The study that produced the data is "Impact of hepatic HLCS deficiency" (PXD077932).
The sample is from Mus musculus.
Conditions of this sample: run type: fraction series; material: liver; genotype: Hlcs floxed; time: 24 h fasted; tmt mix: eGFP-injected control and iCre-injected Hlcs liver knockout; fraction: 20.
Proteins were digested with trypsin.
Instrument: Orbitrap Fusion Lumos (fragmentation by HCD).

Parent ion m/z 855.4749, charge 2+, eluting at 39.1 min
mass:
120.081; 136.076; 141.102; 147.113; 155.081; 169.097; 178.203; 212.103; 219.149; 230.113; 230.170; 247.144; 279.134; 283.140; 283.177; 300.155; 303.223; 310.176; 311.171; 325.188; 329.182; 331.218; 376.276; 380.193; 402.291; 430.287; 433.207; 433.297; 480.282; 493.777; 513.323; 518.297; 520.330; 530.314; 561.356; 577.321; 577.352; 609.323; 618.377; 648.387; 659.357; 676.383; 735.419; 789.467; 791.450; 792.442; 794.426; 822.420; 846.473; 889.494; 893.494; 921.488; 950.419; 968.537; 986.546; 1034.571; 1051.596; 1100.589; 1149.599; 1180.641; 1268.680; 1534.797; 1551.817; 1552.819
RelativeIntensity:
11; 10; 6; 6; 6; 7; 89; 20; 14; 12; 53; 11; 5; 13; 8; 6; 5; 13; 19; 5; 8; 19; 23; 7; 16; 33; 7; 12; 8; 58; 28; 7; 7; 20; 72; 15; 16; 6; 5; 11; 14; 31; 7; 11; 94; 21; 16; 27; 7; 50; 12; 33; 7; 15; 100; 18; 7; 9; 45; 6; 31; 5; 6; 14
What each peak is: 376.276 = y_1; 433.297 = y_2; 520.330 = y_3; 577.352 = y_4; 648.387 = y_5; 735.419 = y_6; 792.442 = y_7; 889.494 = y_8; 986.546 = y_9; 493.777 = y_9²⁺; 1100.589 = y_10; 1268.680 = y_12; 791.450 = y_15²⁺; 230.113 = b_3; 329.182 = b_4; 968.537 = y_9-H2O; 212.103 = b_3-H2O; 311.171 = b_4-H2O; 846.473 = parent-H2O²⁺; 141.102 = internal PA-CO; 155.081 = internal PG; 169.097 = internal PA; 283.140 = internal PAN; 380.193 = internal PANP; 230.170 = whole tag
Possible sequences:
1. GATVLPANPPGSAGSGK[TMT6plex] - almost certain
PTMs: a TMT 6/10/11-plex tag on K17; Monoisotopic mass: 1708.9311 Da; Precursor error: +2.4 ppm; Explained intensity: 48%; From protein: Oxysterol-binding protein 1 (Osbp, Q3B7Z2); Position in protein: 322-338